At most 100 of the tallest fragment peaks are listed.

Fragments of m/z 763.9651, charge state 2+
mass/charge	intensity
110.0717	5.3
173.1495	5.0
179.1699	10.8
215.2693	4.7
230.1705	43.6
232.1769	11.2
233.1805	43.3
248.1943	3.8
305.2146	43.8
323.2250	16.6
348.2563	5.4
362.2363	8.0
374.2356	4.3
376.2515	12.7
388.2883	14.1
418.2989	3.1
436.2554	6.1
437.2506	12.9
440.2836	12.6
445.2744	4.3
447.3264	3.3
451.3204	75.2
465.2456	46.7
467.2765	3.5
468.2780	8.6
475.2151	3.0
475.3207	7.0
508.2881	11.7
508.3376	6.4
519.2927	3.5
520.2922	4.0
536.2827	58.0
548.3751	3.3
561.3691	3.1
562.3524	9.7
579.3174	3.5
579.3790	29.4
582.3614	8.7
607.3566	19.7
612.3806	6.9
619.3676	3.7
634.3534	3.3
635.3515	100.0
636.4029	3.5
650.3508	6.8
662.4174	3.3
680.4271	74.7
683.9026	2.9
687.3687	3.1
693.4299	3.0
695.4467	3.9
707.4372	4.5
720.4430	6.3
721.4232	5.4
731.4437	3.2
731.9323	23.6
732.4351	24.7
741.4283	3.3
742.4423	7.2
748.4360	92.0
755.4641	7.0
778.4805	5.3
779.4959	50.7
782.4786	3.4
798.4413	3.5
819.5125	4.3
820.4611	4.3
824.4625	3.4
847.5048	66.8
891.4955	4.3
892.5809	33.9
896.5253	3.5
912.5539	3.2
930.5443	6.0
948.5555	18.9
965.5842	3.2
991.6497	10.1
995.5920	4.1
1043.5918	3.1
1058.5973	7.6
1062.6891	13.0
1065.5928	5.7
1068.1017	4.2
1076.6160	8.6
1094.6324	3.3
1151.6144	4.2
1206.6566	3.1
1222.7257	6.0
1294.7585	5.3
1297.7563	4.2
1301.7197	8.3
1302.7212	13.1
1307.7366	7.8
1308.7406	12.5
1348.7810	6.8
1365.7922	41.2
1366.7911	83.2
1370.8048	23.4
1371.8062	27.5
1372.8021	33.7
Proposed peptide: (tmtpro)-C(cam)AVIVTQK(tmtpro)
Posterior probability: 0.99
Other contenders: -
Elemental formula: C55[13C]14H121N13[15N]4O18S; Mass error: +0.6 ppm; Cleavages seen: 7 of 7; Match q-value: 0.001; From protein: Proteasome subunit alpha type-6 (PSMA6, P60900); Neutral mass: 1525.916 Da; Order not fixed by the main ion series: none
Annotation: 305.2146 whole tag | 437.2506 a1 | 451.3204 y1 | 465.2456 b1 | 508.2881 a2 | 536.2827 b2 | 561.3691 y2-18 | 562.3524 y2-17 | 579.3790 y2 | 607.3566 a3 | 635.3515 b3 | 662.4174 y3-18 | 680.4271 y3 | 720.4430 a4 | 748.4360 b4 | 779.4959 y4 | 819.5125 a5 | 847.5048 b5 | 892.5809 y5 | 930.5443 b6-18 | 948.5555 b6 | 991.6497 y6 | 1058.5973 b7-18 | 1062.6891 y7 | 1076.6160 b7

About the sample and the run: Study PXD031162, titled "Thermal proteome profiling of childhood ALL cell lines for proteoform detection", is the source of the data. The material is from Homo sapiens. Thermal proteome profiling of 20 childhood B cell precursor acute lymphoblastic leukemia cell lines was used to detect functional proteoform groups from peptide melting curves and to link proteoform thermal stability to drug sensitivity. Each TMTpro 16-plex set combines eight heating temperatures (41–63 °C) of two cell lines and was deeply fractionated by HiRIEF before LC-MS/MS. The sample: material: cells; health: childhood B cell precursor acute lymphoblastic leukemia; extract: soluble protein after heat treatment; fraction: 56. Digested with trypsin. Note that the data were acquired on Q Exactive HF with HCD fragmentation.